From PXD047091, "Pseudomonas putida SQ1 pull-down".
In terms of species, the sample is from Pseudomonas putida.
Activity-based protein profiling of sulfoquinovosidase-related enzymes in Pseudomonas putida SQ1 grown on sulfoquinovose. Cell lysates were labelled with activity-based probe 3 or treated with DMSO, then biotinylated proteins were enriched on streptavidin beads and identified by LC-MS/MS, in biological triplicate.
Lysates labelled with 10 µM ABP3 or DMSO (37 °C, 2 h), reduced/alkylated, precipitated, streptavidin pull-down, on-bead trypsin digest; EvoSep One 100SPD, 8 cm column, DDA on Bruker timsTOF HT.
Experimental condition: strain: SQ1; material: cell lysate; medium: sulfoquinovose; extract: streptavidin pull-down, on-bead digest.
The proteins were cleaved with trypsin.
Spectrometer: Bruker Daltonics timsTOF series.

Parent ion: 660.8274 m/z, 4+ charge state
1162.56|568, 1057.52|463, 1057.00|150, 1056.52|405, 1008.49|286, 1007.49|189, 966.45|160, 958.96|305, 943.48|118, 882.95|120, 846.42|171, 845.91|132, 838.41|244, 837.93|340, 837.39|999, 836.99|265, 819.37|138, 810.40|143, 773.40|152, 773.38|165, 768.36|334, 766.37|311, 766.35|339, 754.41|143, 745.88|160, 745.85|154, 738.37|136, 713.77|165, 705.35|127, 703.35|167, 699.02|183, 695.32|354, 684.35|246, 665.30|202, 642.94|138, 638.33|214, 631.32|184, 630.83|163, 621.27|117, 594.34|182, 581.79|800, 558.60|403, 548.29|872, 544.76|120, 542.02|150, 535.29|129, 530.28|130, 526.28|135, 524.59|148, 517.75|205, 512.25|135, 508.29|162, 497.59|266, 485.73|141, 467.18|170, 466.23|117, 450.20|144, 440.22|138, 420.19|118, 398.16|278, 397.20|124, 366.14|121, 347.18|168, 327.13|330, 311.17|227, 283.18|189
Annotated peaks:
y4	548.29
y5	695.32
y6	766.35
y7	837.39
y9	1007.49
y19^2+	1056.52
b16^2+	845.91
y4-H2O	530.28
y7-CH4SO	773.40
y11-NH3	1162.56
y11-NH3^2+	581.79
y15-H2O^2+	819.37
b4-H2O	398.16
b14-NH3^2+	773.38
internal PVFIH	594.34
b16^2+ isotope	846.42
Best candidate: AEQSLPVFIHSHDTAGLAAM[+15.9949]C[+57.0215]QLK (90%)
Modifications: oxidation on M20 and carbamidomethylation on C21
Elemental formula: C114H182N32O36S2
Order not shown by the fragments: A1-L5, P6-A15, C21-K24